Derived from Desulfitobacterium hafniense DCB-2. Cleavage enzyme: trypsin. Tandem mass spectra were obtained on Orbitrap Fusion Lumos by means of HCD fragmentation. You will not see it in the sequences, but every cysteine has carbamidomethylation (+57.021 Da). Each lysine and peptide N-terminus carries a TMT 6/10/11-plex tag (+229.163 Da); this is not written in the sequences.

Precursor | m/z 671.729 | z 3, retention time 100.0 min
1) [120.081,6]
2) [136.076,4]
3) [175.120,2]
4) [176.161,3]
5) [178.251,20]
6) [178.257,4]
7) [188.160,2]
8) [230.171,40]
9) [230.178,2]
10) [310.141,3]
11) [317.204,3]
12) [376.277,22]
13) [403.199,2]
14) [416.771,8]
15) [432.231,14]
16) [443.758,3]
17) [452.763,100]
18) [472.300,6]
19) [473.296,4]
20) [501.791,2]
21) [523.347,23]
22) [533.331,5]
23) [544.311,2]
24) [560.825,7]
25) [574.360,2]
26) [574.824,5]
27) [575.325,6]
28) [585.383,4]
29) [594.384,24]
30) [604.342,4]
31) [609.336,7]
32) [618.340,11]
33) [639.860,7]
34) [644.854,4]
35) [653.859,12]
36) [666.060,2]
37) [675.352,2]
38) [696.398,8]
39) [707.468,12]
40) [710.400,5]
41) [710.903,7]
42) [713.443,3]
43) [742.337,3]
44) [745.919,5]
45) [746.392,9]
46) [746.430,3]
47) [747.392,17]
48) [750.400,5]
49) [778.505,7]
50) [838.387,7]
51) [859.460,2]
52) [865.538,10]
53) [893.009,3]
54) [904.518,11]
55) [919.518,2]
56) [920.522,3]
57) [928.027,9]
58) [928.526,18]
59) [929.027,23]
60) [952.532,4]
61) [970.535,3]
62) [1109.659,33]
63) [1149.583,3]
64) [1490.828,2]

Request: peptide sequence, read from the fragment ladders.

The precursor is at m/z 671.729, its charge is 3+, and its neutral mass is 2012.165 Da.

The y ions, taken from the C-terminus, build up from water plus a proton (19.018):
y1 376.277: +357.259 = K(+229.16)
y2 523.347: +147.070 = F
y3 594.384: +71.037 = A
y4 707.468: +113.084 = L/I
y5 778.505: +71.037 = A
y6 865.538: +87.033 = S
y8 1109.659: +244.121 = maybe F + P, or L/I + M; order not shown
Step from the last y ion to MH+: 903.51 = a stretch of undetermined residues

For the b series, read from the N-terminus and start from a proton (1.007):
b1 317.204: +316.197 = S with the terminal +229.16
b2 432.231: +115.027 = D
b4 904.518: +472.287 = maybe D + K(+229.16); order not shown
b? 1490.828: +586.310 = a stretch of undetermined residues
Last b -> MH+ - H2O (whole peptide): 504.33 = maybe F + K(+229.16); order not shown

Combined: SD<gap 472.287><gap 244.121>SALAFK. These steps give only the mass of each gap. Leu and Ile weigh the same, so both are written L.

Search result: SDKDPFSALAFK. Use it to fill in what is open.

- K[+229.1629]D: calculated 472.285, observed 472.287
- PF: calculated 244.121, observed 244.121
Total: 2012.155 Da calculated, 2012.165 Da from the precursor.

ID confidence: 99%
Peaks accounted for: {"immonium F": 120.081, "whole tag": 230.171, "b1+": 317.204, "y1+": 376.277, "int(PFSA)": 403.199, "b2+": 432.231, "b4-H2O++": 443.758, "b4++": 452.763, "int(DK)": 473.296, "y2+": 523.347, "b6++": 574.824, "b6++ isotope": 575.325, "y3+": 594.384, "b7-H2O++": 609.336, "b7++": 618.340, "b8-H2O++": 644.854, "b8++": 653.859, "y4+": 707.468, "b9++": 710.400, "b9++ isotope": 710.903, "b10++": 745.919, "y5+": 778.505, "y6+": 865.538, "b4+": 904.518, "y8+": 1109.659, "b10+": 1490.828}